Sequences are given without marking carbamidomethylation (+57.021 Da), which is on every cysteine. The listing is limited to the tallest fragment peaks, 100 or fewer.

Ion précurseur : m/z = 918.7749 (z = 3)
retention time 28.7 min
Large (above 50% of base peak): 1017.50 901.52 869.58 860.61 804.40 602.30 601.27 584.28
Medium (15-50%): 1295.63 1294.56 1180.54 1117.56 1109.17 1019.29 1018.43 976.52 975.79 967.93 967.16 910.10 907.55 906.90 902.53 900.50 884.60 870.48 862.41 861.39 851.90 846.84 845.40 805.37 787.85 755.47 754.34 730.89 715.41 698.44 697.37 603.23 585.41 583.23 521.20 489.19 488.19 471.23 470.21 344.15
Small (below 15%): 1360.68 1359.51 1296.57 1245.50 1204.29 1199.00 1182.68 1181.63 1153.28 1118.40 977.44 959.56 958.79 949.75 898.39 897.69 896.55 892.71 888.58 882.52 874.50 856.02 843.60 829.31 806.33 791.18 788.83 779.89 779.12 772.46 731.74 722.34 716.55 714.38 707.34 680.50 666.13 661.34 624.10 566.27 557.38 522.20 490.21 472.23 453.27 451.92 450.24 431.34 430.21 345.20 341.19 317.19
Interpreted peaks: b15++ = 869.58 | y10 = 1017.50 | y8 = 804.40 | b15-H2O++ = 860.61 | y10 13C = 1018.43 | b17++ = 975.79 | b17-H2O++ = 967.16 | y8 13C = 805.37 | y13++ = 698.44 | b14++ = 787.85 | y5 = 521.20 | b13++ = 730.89 | y14++ = 755.47 | y11 = 1180.54 | b20++ = 1117.56 | y12 = 1294.56 | y12 13C = 1295.63 | b21++ = 1153.28 | y4 = 450.24 | b3 = 341.19 | y11 13C = 1181.63 | b12++ = 680.50 | y7 = 707.34 | b12 = 1359.51 | b11 = 1245.50 | y15++ = 791.18 | b12 13C = 1360.68 | b5 = 557.38 | y5 13C = 522.20 | b8 = 882.52
Likeliest peptide: LNISEHSTYEANTNYVNPSVATMAK - 99%
Modified residues: none
Precursor mass error: +2.3 ppm
Intensity explained: 36%
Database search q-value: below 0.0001
Source protein: B12-binding domain-containing radical SAM protein (B2M23_05565, A0AAC9QSZ0)
Location: 400-424
Stretches of unproven order: L1-I3, S4-E5, H6-T8, Y9-E10, V16-N17, S19-V20, T22-K25

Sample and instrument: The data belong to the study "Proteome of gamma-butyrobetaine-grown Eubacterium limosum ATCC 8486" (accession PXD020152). Sampled organism(s): Eubacterium limosum. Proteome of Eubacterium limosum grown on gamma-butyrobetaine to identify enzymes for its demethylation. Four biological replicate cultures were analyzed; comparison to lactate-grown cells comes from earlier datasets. The protein sample was treated with trypsin for digestion. The instrument used was Orbitrap Fusion. Fragment tolerance: 0.5 m/z.